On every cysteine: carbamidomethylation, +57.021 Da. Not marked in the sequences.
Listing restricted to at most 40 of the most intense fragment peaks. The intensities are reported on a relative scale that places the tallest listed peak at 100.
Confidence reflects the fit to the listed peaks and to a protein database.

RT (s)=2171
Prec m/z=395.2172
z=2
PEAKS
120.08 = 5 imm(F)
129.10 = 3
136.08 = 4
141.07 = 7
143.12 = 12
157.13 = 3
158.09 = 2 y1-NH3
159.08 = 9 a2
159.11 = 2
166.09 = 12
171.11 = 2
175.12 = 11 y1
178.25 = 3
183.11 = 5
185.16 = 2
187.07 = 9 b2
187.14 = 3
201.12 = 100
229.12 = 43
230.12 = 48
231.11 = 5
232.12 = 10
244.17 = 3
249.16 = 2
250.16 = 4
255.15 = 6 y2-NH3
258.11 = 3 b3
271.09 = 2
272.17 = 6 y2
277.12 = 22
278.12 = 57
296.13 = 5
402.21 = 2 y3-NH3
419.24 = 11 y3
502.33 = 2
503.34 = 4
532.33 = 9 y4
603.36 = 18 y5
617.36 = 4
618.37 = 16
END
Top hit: GEALFPR (confidence 99%)
Precursor error: +2.2 ppm; Share of listed intensity explained: 19%; Bonds covered: 5 of 6; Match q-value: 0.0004; Order not fixed by the main ion series: G1-E2

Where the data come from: Origin (species): Moorella thermoacetica ATCC 39073. Sample conditions: strain: ATCC 39073. Proteins were proteolysed with trypsin. Note that the data were acquired on Orbitrap Fusion Lumos with HCD fragmentation.